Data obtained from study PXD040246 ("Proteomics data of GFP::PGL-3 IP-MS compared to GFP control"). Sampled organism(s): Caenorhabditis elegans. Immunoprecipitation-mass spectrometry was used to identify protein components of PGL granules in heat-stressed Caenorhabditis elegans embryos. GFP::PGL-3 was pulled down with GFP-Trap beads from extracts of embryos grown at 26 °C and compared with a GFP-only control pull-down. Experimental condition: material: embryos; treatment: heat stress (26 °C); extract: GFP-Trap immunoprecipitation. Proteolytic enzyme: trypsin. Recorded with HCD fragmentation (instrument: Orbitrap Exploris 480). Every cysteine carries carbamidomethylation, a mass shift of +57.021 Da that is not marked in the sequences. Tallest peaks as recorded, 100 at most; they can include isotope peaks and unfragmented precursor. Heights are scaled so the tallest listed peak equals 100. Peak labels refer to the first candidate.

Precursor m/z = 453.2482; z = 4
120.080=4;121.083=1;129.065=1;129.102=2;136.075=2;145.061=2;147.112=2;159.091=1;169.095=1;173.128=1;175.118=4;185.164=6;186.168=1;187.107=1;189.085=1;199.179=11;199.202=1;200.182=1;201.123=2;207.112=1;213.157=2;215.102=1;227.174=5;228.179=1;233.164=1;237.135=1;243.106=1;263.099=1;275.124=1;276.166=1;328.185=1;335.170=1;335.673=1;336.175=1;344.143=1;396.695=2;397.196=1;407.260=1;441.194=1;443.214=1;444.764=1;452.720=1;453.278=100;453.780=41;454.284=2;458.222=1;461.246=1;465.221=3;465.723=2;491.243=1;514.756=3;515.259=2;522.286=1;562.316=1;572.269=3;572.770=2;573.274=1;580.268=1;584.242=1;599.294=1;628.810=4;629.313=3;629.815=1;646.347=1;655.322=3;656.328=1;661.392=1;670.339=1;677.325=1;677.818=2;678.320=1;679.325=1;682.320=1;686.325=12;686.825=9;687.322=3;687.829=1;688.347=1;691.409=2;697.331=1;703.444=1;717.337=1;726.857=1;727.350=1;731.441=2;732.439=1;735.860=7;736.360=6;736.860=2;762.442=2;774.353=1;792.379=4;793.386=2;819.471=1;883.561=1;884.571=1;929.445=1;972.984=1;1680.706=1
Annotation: 175.12 y1 +R, 461.25 y4 +GTQ, 655.32 y6 +GH, 792.38 y7 +H, 396.70 y7(2+), 929.45 y8 +H, 465.22 y8(2+), 514.76 y9(2+) +V, 572.27 y10(2+) +D, 628.81 y11(2+) +L, 686.33 y12(2+) +D, 735.86 y13(2+) +V, 227.17 b2 +IL, 677.33 y12-H2O(2+), 677.82 y12-NH3(2+), 726.86 y13-H2O(2+), 199.18 a2, 185.16 IV-CO internal, 187.11 VD-CO internal, 213.16 IV internal, 215.10 VD internal, 237.14 VH internal, 275.12 HH internal, 328.19 IVD internal, 344.14 DLD internal, 186.17 IV-CO internal+i, 200.18 a2+i, 228.18 b2+i, 397.20 y7(2+)+i, 465.72 y8(2+)+i, 515.26 y9(2+)+i, 572.77 y10(2+)+i, 573.27 y10(2+)+2i, 629.31 y11(2+)+i, 629.82 y11(2+)+2i, 656.33 y6+i, 678.32 y12-NH3(2+)+i, 686.83 y12(2+)+i, 687.32 y12(2+)+2i, 687.83 y12(2+)+3i, 736.36 y13(2+)+i, 736.86 y13(2+)+2i, 793.39 y7+i
Best candidate: ILIVDLDVHHGHGTQR - confident
Mods: none
Formula: C79H128N26O23
Monoisotopic mass: 1808.9646 Da
Precursor error: -0.5 ppm
Explained intensity: 38%
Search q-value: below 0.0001
From protein: Histone deacetylase 6 (hda-6, Q20296)
Position in protein: 176-191
Taxon: Caenorhabditis elegans
Precursor neutral mass: 1808.964 Da
Order not shown by the fragments: G11-H12, G13-Q15